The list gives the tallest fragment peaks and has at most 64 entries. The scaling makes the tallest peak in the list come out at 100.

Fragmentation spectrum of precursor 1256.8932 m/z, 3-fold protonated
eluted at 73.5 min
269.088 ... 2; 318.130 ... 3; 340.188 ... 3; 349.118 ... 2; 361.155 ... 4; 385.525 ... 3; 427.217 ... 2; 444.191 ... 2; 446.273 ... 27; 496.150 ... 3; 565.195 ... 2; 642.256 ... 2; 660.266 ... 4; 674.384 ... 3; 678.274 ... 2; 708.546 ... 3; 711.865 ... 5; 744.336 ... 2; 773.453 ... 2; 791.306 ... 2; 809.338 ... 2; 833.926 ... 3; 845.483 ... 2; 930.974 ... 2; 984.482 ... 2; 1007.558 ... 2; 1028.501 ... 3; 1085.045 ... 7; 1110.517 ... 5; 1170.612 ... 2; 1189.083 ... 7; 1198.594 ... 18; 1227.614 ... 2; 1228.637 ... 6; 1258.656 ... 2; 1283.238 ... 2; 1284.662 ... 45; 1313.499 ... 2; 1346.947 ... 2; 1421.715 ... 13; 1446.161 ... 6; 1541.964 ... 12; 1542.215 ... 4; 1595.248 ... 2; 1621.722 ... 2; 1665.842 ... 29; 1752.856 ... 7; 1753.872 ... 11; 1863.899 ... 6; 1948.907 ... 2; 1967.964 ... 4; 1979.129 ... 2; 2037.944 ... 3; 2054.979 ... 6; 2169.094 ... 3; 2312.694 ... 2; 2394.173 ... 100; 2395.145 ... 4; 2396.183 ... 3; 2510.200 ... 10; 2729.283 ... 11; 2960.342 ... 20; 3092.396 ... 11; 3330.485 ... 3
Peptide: TDTC(cam)SLMAC(cam)GYDPELSSQSPFHGGYYAVLDSIAR
Reliability: 0.99
Runners-up: none
PTMs: carbamidomethylation on C4 and carbamidomethylation on C9; Molecular formula: C162H242N42O56S3; Calculated monoisotopic mass: 3767.6542 Da; Precursor error: +0.9 ppm; Matched intensity: 70%; Bond coverage: 17 of 33; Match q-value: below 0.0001
Explained peaks: 318.130 = b3, 340.188 = internal PEL, 349.118 = internal TC(cam)S, 361.155 = internal C(cam)SL, 427.217 = internal PELS, 446.273 = y4, 496.150 = internal C(cam)GYD, 565.195 = b5, 660.266 = b6-H2O, 674.384 = y6, 678.274 = b6, 773.453 = y7, 791.306 = b7-H2O, 984.482 = y18++, 1007.558 = y9, 1170.612 = y10, 1189.083 = y22-NH3++, 1284.662 = y12, 1421.715 = y13, 1665.842 = y15, 1752.856 = y16, 1753.872 = y16 M+1, 1863.899 = y17-NH3, 1967.964 = y18, 2037.944 = y19-NH3, 2054.979 = y19, 2394.173 = y22, 2729.283 = y25, 2960.342 = y27

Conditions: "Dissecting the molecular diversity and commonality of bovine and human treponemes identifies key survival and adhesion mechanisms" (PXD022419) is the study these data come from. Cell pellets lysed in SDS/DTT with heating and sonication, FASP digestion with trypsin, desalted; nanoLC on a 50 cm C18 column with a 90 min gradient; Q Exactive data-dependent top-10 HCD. Recorded for this sample: organism: Treponema phagedenis; material: cell pellet. Digestion was done with trypsin. The peptides were measured on Q Exactive.